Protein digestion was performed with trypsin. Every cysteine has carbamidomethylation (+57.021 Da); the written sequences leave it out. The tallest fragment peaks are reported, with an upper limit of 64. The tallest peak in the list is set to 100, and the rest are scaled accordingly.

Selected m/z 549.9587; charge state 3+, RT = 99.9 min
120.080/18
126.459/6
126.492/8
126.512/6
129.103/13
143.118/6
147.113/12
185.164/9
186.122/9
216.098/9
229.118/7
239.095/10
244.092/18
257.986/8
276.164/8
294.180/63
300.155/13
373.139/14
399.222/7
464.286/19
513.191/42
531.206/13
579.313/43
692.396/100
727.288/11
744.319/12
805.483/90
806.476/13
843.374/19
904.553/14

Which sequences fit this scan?
NEESAVNVLLDAVFK (firm)

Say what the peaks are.
- 120.08: Imm-F
- 129.10: y1-H2O
- 147.11: y1
- 216.10: a2
- 229.12: int LD
- 244.09: b2
- 294.18: y2
- 300.16: int LDA
- 373.14: b3
- 399.22: int LDAV
- 464.29: y4
- 513.19: b5-H2O
- 531.21: b5
- 579.31: y5
- 692.40: y6
- 727.29: b7-NH3
- 744.32: b7
- 805.48: y7
- 843.37: b8
- 904.55: y8

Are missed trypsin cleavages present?
Zero.

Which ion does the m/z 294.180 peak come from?
The peak at m/z 294.180 is the ion y2, which here means the last 2 residues (FK), charge 1+.

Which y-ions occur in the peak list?
y1, y2, y4, y5, y6, y7 and y8.